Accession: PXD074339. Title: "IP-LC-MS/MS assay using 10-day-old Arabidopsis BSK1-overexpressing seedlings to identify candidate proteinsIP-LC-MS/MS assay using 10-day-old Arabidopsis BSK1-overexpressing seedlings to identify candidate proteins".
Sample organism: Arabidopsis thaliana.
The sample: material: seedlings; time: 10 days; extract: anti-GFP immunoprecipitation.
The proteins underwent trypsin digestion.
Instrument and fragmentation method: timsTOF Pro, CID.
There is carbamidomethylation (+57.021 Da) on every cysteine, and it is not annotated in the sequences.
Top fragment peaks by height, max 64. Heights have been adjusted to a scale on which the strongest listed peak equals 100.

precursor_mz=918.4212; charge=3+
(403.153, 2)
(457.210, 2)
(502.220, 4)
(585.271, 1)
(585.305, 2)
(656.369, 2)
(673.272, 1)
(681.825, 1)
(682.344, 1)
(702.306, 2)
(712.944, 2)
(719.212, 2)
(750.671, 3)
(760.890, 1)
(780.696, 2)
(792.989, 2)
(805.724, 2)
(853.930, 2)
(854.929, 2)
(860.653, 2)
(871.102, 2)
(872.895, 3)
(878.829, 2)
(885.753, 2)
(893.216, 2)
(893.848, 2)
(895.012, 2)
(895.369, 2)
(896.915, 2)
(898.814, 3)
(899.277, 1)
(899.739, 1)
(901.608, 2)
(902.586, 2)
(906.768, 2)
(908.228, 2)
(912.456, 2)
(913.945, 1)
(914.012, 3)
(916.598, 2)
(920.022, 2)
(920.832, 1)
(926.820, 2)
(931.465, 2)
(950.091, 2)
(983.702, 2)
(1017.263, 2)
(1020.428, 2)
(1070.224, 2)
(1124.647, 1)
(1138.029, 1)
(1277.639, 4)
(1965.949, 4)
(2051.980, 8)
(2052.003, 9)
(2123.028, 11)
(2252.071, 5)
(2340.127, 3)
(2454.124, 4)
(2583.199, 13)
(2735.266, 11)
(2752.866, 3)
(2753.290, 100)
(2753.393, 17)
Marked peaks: 2753.29 p; 2583.20 y23; 2123.03 y19; 2051.98 y18; 2252.07 y20; 2454.12 y22; 502.22 b5; 702.31 b7; 853.93 y15++; 760.89 y13++
Leading candidate: GIEDSEASEEVSEIGDKEEKTENTK
Reliability: probable
Modifications: none; Calculated mass: 2752.2410 Da; Precursor error: +0.3 ppm; Intensity explained: 52%; Protein's organism: Arabidopsis thaliana; Neutral mass: 2752.242 Da